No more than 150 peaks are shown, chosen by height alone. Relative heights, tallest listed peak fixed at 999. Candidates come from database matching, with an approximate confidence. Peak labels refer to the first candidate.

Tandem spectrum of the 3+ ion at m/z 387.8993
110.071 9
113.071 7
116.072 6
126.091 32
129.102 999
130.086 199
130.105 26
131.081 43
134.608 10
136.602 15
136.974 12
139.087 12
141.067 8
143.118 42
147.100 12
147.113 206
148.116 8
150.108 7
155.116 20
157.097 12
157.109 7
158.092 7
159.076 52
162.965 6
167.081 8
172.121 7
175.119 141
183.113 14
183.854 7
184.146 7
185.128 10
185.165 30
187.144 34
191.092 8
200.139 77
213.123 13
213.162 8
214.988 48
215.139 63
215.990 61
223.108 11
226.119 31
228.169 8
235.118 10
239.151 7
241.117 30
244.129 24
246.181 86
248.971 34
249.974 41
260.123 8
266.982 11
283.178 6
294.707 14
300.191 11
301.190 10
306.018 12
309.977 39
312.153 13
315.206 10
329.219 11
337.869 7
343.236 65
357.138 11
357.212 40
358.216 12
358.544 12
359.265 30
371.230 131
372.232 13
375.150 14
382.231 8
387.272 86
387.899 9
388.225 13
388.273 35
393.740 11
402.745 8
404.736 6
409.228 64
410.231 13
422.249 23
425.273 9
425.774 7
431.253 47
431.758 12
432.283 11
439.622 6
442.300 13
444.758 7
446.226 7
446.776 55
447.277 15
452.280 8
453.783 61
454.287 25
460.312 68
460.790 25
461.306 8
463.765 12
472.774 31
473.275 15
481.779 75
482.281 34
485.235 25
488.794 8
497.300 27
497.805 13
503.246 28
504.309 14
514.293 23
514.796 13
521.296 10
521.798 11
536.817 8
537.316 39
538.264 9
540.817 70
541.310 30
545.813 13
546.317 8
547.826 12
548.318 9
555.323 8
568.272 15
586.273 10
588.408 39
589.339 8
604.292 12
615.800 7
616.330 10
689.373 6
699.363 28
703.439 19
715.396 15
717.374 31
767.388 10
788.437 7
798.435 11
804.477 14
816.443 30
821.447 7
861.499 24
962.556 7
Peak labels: 147.113 (y1), 246.181 (y2), 359.265 (y3), 460.312 (y4), 588.408 (y5), 294.707 (y5^2+), 703.439 (y6), 804.477 (y7), 402.745 (y7^2+), 861.499 (y8), 431.253 (y8^2+), 962.556 (y9), 481.779 (y9^2+), 200.139 (b2), 301.190 (b3), 129.102 (y1-H2O), 130.086 (y1-NH3), 228.169 (y2-H2O), 442.300 (y4-H2O), 393.740 (y7-H2O^2+), 422.249 (y8-H2O^2+), 472.774 (y9-H2O^2+), 536.817 (y10-H2O^2+), 537.316 (y10-NH3^2+), 183.113 (b2-NH3), 283.178 (b3-H2O), 387.899 (p^3+), 260.123 (internal-TGT), 343.236 (internal-KTL), 375.150 (internal-TGTD), 446.226 (internal-TDKT), 130.105 (y1-H2O 13C), 148.116 (y1 13C), 431.758 (y8^2+ 13C), 473.275 (y9-H2O^2+ 13C), 482.281 (y9^2+ 13C)
ID: AKTGTDKTLVK 99%
Molecular formula: C50H92N14O17; Intensity explained: 50%; Cleavages seen: 9 of 10; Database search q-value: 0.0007; Measured neutral mass: 1160.676 Da; Order not shown by the fragments: A1-K2

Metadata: The biological source of the sample is Homo sapiens. Conditions of this sample: run type: fraction series; material: kidney cortex biopsy, pooled; fraction: gel slice 22. The peptides come from proteins digested with trypsin. Measurements were performed with Q Exactive HF as the instrument.